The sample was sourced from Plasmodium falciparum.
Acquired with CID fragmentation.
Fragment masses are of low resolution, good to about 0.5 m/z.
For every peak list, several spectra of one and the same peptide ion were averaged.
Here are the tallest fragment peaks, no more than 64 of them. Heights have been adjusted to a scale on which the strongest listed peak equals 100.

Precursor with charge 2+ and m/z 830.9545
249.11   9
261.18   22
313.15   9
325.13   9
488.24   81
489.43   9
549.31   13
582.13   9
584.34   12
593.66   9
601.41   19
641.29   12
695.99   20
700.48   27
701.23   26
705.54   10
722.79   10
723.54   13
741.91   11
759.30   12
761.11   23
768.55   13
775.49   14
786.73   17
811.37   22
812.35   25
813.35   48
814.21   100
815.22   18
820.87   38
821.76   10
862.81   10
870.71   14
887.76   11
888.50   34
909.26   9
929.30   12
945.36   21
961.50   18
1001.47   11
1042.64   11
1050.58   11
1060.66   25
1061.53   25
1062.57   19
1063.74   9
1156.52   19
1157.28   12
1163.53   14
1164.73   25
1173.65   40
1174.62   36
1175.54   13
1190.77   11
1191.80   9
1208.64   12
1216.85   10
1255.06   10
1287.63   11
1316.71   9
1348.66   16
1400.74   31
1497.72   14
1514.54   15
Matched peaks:
  261.18 y2
  313.15 b3
  488.24 y4
  489.43 y4+i
  584.34 y5-NH3
  601.41 y5
  700.48 y6
  961.50 b9
  1042.64 b10-H2O
  1060.66 b10
  1062.57 y9
  1063.74 y9+i
  1163.53 y10
  1173.65 b11
  1174.62 b11+i
  1287.63 b12
  1348.66 y12
  1400.74 b13
  1497.72 b14-NH3
ID: AQINATSFQVLNINK
How sure: 0.99
Runners-up: none
PTMs: none; Chemical formula: C73H121N21O23; Cleavages seen: 8 of 14; Residues the ladder does not order: A1-I3, N4-A5, S7-Q9, N14-K15